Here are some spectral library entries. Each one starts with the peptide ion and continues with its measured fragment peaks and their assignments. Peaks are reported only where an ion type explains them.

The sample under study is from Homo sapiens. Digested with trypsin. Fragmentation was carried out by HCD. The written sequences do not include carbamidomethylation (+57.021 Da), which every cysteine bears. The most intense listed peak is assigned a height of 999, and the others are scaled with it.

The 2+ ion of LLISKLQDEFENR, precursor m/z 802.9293
120.080:999(F immonium) 1050.478:437(y8+) 1265.605:323(y10+) 227.174:310(b2+) 937.395:261(y7+)
199.179:215(a2+) 1378.688:129(y11+) 633.306:128(y10++) 1178.568:125(y9+) 809.336:121(y6+)
694.311:116(y5+) 589.788:90(y9++) 689.847:88(y11++) 565.271:52(y4+) 794.419:43(precursor-NH3++)
329.216:43(internal ISK) 340.258:42(b3+) 427.288:35(b4+) 746.389:32(y12++)
Certainty: 99%